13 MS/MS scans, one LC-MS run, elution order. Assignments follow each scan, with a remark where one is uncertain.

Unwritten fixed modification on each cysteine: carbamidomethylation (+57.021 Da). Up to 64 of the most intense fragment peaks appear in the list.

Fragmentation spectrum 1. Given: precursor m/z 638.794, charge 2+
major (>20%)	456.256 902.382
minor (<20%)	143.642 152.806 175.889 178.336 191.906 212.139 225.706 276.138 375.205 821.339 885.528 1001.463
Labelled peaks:
y_4 456.256
y_8 902.382
y_9 +V 1001.463
b_2 +M[+15.9949]K 276.138
b_3 +V 375.205
b_7 821.339
b_2-CH4SO 212.139
Call: M[+15.9949]KVESDDPPSR
Reliability: 90%
Other candidates: nothing close
Molecular formula: C51H85N15O21S
Bond coverage: 3 of 10
Species: Vibrio cholerae
Order taken from the database: M1-K2, E4-D7, P8-R11

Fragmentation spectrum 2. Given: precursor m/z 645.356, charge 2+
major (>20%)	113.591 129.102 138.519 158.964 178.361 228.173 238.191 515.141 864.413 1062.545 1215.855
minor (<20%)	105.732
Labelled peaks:
y_7 864.413
y_9 +VV 1062.545
b_2 +VK 228.173
y_1-H2O 129.102
Call: VKVVSEDRETK
Reliability: 60%
Other candidates: nothing close

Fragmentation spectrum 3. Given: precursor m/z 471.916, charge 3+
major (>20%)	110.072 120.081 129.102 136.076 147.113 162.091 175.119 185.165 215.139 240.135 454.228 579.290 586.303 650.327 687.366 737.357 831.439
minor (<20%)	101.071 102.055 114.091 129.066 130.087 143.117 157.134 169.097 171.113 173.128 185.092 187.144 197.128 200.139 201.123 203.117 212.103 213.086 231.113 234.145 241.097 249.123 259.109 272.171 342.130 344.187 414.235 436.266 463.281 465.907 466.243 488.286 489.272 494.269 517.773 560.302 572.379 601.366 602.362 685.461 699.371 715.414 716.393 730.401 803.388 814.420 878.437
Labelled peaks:
y_1 +R 175.119
y_4 +FAT 494.269
y_8 878.437
y_9 2+ +R 517.773
y_10 2+ +H 586.303
a_1 102.055
a_2 215.139
prec-H2O 3+ 465.907
H immonium 110.072
F immonium 120.081
prec-H2O 3+ isotope 466.243
Call: ELHRPASEFATR
Reliability: 90%
Other candidates: nothing close
Molecular formula: C61H96N20O19
Bond coverage: 5 of 11
Species: Vibrio cholerae
Order taken from the database: E1-L2, P5-E8, F9-T11

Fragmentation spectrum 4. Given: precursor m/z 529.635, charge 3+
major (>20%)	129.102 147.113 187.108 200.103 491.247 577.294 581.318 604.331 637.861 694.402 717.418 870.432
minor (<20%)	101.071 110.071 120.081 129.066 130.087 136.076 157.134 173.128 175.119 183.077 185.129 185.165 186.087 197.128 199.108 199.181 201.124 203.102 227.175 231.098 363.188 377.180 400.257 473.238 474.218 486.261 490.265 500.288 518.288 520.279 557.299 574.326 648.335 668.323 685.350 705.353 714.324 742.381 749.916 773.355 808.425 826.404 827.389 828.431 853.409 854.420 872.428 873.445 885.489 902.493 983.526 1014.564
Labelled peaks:
y_1 +K 147.113
y_4 +PGV 400.257
y_9 1014.564
y_10 2+ +F 581.318
y_11 2+ +L 637.861
y_12 2+ +I 694.402
b_2 +AQ 200.103
y_1-H2O 129.102
y_1-NH3 130.087
y_13-NH3 2+ 749.916
b_2-NH3 183.077
Q immonium 101.071
F immonium 120.081
Call: AQILFEDKKNPGVK
Reliability: 90%
Other candidates: nothing close
Molecular formula: C72H119N19O21
Bond coverage: 6 of 13
Species: Vibrio cholerae
Order taken from the database: A1-Q2, E6-N10, P11-V13

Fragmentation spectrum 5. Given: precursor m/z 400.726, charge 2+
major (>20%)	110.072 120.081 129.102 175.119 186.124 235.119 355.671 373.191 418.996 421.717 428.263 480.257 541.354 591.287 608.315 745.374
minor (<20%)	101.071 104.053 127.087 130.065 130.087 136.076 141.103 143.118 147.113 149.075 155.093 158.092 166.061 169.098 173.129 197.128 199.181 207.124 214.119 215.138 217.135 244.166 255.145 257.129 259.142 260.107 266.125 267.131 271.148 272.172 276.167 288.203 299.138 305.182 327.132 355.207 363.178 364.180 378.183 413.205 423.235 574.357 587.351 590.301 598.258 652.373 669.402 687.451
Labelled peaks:
y_1 +R 175.119
y_2 +P 272.172
y_4 +GV 428.263
y_6 +QI 669.402
b_2 +MQ 260.107
b_3 +I 373.191
y_1-NH3 158.092
y_2-NH3 255.145
y_6-NH3 652.373
Q immonium 101.071
M immonium 104.053
Call: MQIGVPR
Reliability: 98%
Other candidates: nothing close
Molecular formula: C34H61N11O9S
Bond coverage: 5 of 6
Species: Vibrio cholerae
Order taken from the database: G4-V5
Likely also present: NVFPHQGFTR [z=3] - b_2 214.119, y_2 276.167, y_3 423.235, y_4 480.257, y_5 608.315, y_6 745.374

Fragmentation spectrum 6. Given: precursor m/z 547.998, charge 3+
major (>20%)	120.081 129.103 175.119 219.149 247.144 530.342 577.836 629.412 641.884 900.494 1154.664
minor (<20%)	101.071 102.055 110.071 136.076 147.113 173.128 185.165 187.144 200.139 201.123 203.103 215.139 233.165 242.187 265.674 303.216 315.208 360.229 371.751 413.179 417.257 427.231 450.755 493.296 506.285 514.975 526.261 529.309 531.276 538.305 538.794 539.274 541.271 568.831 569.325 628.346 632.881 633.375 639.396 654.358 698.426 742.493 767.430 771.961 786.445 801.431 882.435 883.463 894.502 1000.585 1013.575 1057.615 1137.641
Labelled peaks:
y_1 +R 175.119
y_2 +K 303.216
y_3 +N 417.257
y_4 +I 530.342
y_4 2+ 265.674
y_5 +V 629.412
y_5 2+ 315.208
y_6 +I 742.493
y_6 2+ 371.751
y_9 +SGN 1000.585
y_10 +G 1057.615
y_10 2+ 529.309
y_11 +P 1154.664
y_11 2+ 577.836
y_12 2+ +K 641.884
y_13 2+ +I 698.426
y_14 2+ +F 771.961
y_14 3+ 514.975
b_2 +VF 247.144
b_3 +I 360.229
b_8 786.445
b_9 +N 900.494
b_9 2+ 450.755
b_10 +I 1013.575
y_11-NH3 1137.641
y_11-H2O 2+ 568.831
y_11-NH3 2+ 569.325
y_12-H2O 2+ 632.881
y_12-NH3 2+ 633.375
b_9-NH3 883.463
a_2 219.149
internal IK 242.187
internal PGSGN 413.179
internal PGSGNI 526.261
F immonium 120.081
Call: VFIKPGSGNIVINKR
Reliability: 99%
Other candidates: nothing close
Molecular formula: C75H128N22O19
Bond coverage: 13 of 14
Species: Vibrio cholerae
Order taken from the database: S7-G8

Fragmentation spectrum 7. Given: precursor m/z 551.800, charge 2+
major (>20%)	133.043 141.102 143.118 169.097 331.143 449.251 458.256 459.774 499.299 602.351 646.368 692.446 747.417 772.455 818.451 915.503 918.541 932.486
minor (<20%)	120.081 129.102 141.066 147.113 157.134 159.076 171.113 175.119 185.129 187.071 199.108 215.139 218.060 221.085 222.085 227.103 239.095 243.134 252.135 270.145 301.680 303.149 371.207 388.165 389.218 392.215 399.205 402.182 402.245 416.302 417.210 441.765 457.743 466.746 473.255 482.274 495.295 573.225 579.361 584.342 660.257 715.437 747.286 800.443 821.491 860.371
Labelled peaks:
y_1 +K 147.113
y_4 +GST 392.215
y_6 +PL 602.351
y_6 2+ 301.680
y_7 +L 715.437
y_8 +G 772.455
y_9 +C 932.486
y_9 2+ 466.746
b_2 +AV 171.113
b_3 +C 331.143
b_4 +G 388.165
y_1-H2O 129.102
y_6-H2O 584.342
y_9-H2O 2+ 457.743
a_2 143.118
a_3 303.149
C(cam) immonium 133.043
Call: AVCGLPLGSTK
Reliability: 99%
Other candidates: nothing close
Molecular formula: C47H83N13O15S
Bond coverage: 6 of 10
Species: Vibrio cholerae
Order taken from the database: A1-V2, P6-L7, G8-T10
Likely also present: GEPATFPLNR [z=2] - y_1 175.119, b_2 187.071, y_3 402.245, y_4 499.299, y_5 646.368, y_6 747.417, y_7 818.451, y_8 915.503

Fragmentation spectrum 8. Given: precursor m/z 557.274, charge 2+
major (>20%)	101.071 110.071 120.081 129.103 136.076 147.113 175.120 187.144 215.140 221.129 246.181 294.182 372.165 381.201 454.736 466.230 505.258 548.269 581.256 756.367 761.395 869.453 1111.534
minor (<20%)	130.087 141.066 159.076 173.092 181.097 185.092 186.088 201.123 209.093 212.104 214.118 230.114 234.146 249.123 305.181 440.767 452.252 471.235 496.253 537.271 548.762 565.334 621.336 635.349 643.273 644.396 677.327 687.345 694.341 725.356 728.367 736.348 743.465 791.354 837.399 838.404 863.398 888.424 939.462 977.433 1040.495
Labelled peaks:
y_1 +K 147.113
y_2 +S 234.146
y_3 +A 305.181
y_4 +F 452.252
y_5 +L 565.334
y_6 +C 725.356
y_7 +Y 888.424
y_1-H2O 129.103
y_1-NH3 130.087
b_2-NH3 209.093
b_6-H2O 791.354
a_1 101.071
prec-H2O 2+ 548.269
prec-NH3 2+ 548.762
F immonium 120.081
Y immonium 136.076
Call: QPYCLFASK
Reliability: 99%
Other candidates: nothing close
Molecular formula: C51H76N12O14S
Bond coverage: 7 of 8
Species: Vibrio cholerae
Order taken from the database: Q1-P2

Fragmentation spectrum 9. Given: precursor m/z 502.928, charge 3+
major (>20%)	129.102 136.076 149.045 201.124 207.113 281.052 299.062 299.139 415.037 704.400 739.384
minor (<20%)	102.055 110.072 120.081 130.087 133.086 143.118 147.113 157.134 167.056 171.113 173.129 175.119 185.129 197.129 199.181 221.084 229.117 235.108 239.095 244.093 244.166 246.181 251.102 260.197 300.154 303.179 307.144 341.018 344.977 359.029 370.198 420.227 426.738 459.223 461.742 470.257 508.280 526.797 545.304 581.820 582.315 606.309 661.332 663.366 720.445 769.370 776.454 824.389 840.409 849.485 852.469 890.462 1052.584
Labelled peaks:
y_1 +R 175.119
y_2 +Q 303.179
y_4 +LE 545.304
y_6 +GH 739.384
y_6 2+ 370.198
y_7 +I 852.469
y_7 2+ 426.738
y_9 +SI 1052.584
y_9 2+ 526.797
y_10-H2O 2+ 581.820
y_10-NH3 2+ 582.315
a_2 299.139
E immonium 102.055
H immonium 110.072
Y immonium 136.076
Call: YYQSIIGHLEQR
Reliability: 99%
Other candidates: nothing close
Molecular formula: C68H103N19O20
Bond coverage: 6 of 11
Species: Vibrio cholerae
Order taken from the database: Y1-Q3, S4-I5, G7-H8, L9-E10
Likely also present: YAYWLCK [z=2] - y_1 147.113, b_2 235.108, y_2 307.144, y_3 420.227, y_4 606.309, y_5 769.370, y_6 840.409

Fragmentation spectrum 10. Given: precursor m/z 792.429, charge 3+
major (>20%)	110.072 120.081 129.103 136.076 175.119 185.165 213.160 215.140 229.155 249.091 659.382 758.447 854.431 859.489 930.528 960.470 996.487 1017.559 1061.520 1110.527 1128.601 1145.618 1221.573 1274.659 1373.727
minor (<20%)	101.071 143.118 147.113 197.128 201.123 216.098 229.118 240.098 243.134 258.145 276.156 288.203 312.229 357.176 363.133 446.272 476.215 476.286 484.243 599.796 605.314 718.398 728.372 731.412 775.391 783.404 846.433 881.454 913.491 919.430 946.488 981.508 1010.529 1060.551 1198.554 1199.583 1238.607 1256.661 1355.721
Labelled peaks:
y_1 +R 175.119
y_2 +L 288.203
y_4 +SA 446.272
y_7 +AVD 731.412
y_8 +D 846.433
y_9 +N 960.470
y_10 +T 1061.520
y_11 2+ +H 599.796
y_18 2+ 981.508
y_20 2+ +TG 1060.551
H immonium 110.072
Call: AALTGHLVLSTLHTNDAVDSALR
Reliability: 90%
Other candidates: nothing close
Molecular formula: C102H171N31O34
Bond coverage: 10 of 22
Species: Vibrio cholerae
Order taken from the database: A1-L3, T4-G5, H6-L12, A17-D19, S20-A21

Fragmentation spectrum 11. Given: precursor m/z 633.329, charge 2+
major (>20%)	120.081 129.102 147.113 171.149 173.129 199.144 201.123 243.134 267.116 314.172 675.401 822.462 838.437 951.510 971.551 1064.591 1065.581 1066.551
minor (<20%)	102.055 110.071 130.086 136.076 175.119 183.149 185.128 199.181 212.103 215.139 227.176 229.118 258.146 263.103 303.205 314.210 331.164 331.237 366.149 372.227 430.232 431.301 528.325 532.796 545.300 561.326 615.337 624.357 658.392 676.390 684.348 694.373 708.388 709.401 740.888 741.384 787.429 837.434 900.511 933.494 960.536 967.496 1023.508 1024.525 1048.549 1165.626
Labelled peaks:
y_1 +R 175.119
y_4 +EQL 545.300
y_5 +I 658.392
y_6 +E 787.429
y_7 +L 900.511
y_8 +A 971.551
b_3 +MYA 366.149
a_2 267.116
E immonium 102.055
Y immonium 136.076
Call: MYALEIEQLR
Reliability: 90%
Other candidates: nothing close
Molecular formula: C56H92N14O17S
Bond coverage: 6 of 9
Species: Vibrio cholerae
Order taken from the database: M1-Y2, E7-L9

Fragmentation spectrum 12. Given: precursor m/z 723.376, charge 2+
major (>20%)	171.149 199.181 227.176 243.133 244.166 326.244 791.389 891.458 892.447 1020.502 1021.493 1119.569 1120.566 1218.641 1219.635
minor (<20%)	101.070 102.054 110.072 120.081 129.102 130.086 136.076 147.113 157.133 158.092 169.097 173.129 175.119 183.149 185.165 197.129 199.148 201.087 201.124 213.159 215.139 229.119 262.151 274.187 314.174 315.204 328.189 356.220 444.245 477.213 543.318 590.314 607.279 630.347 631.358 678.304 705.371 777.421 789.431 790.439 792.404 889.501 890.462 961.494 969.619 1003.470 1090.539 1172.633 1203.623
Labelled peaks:
y_1 +R 175.119
y_2 +S 262.151
y_5 +TED 607.279
y_6 +A 678.304
y_7 +I 791.389
y_8 +V 890.462
y_9 +A 961.494
y_10 +E 1090.539
y_11 +I 1203.623
b_2 +EL 243.133
b_3 +I 356.220
y_1-NH3 158.092
a_1 102.054
a_2 215.139
Call: ELIEAVIATEDSR
Reliability: 98%
Other candidates: nothing close
Molecular formula: C61H104N16O24
Bond coverage: 9 of 12
Species: Vibrio cholerae
Order taken from the database: E1-L2, T9-D11
Likely also present: LIVVENFSVEAPK [z=2] - y_1 147.113, b_2 227.176, y_2 244.166, y_3 315.204, b_3 326.244, y_4 444.245, y_5 543.318, y_6 630.347, y_8 891.458, y_9 1020.502, y_10 1119.569, y_11 1218.641

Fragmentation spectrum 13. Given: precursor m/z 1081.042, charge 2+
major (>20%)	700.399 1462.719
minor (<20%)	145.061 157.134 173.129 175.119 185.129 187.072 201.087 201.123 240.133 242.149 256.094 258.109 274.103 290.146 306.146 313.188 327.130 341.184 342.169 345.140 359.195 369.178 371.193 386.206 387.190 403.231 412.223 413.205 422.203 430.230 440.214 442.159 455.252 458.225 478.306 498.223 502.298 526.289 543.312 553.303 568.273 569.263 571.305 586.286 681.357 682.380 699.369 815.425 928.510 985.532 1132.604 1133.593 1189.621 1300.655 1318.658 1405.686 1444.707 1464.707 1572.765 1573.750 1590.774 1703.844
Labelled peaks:
y_1 +R 175.119
y_2 +D 290.146
y_3 +L 403.231
y_4 +V 502.298
y_6 +PT 700.399
y_7 +D 815.425
y_8 +I 928.510
y_9 +G 985.532
y_10 +F 1132.604
y_11 +G 1189.621
y_12 +E 1318.658
y_13 +S 1405.686
y_14 +G 1462.719
y_15 +Q 1590.774
b_2 +LS 201.123
b_4 +GE 387.190
b_5 +A 458.225
b_6 +L 571.305
b_7 +Q 699.369
y_3-NH3 386.206
y_12-H2O 1300.655
y_14-H2O 1444.707
y_15-H2O 1572.765
y_15-NH3 1573.750
b_3-H2O 240.133
b_4-H2O 369.178
b_5-H2O 440.214
b_6-H2O 553.303
b_7-H2O 681.357
a_2 173.129
a_4 359.195
a_5 430.230
a_6 543.312
internal SG 145.061
internal AL-CO 157.134
internal AL 185.129
internal GE 187.072
internal EA 201.087
internal LQ 242.149
internal SGE-H2O 256.094
internal GEA 258.109
internal SGE 274.103
internal ALQ 313.188
internal SGEA 345.140
internal GEAL 371.193
internal DPTV 413.205
internal PTVLD 526.289
Call: LSGEALQGSEGFGIDPTVLDR
Reliability: 99%
Other candidates: nothing close
Molecular formula: C93H149N25O34
Bond coverage: 17 of 20
Species: Vibrio cholerae
Order taken from the database: L1-S2, G3-E4, P16-T17

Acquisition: This one is from Vibrio cholerae O1 biovar El Tor str. N16961. Recorded for this sample: strain: N16961; material: membrane fraction; fraction: gel band 10. The peptides result from digestion with trypsin. Run on Orbitrap Fusion Lumos.